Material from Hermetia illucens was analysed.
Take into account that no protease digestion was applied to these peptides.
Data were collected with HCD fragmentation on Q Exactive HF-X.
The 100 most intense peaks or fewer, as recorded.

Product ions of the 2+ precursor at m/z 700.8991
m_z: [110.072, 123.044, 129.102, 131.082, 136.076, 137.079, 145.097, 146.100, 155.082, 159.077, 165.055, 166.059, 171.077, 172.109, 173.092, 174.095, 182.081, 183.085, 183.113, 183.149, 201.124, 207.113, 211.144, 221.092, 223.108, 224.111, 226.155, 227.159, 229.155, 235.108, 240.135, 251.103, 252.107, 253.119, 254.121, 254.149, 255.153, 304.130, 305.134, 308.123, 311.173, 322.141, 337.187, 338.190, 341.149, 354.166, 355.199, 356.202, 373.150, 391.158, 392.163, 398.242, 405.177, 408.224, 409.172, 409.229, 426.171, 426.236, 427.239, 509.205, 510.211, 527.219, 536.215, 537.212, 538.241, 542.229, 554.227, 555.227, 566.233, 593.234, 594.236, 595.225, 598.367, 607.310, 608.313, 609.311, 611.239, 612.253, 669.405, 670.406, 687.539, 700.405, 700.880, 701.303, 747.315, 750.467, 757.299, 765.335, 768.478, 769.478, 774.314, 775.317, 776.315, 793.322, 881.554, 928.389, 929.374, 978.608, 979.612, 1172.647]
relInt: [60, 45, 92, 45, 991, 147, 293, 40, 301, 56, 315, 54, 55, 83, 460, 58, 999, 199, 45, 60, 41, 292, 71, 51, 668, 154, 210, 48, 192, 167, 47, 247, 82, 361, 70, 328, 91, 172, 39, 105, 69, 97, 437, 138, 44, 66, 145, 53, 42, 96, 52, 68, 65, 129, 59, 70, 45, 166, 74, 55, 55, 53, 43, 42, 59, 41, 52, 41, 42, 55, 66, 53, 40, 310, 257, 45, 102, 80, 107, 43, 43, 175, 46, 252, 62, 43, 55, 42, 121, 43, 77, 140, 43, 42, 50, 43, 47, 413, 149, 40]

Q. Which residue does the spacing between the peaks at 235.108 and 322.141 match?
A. The separation is 87.033, consistent with serine (S) at residue mass 87.032.

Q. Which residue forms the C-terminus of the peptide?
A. Leucine or isoleucine, symbol L/I.

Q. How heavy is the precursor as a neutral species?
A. 1399.784 Da, obtained as 2 × (m/z − 1.00728).

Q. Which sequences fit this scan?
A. AYSTPLVAARAAPL (prob. 0.99)

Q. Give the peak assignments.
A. {"229.155": "y2", "598.367": "y6", "669.405": "y7", "768.478": "y8", "881.554": "y9", "978.608": "y10", "235.108": "b2", "322.141": "b3", "1172.647": "b12", "211.144": "y2-H2O", "304.130": "b3-H2O", "405.177": "b4-H2O", "207.113": "a2", "240.135": "internal AAP", "136.076": "imm(Y)", "137.079": "imm(Y) isotope", "305.134": "b3-H2O isotope", "670.406": "y7 isotope", "769.478": "y8 isotope", "979.612": "y10 isotope"}

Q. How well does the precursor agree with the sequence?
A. The deviation from the calculated m/z of 700.8985 is +0.9 ppm.

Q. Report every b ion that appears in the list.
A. b2, b3 and b12.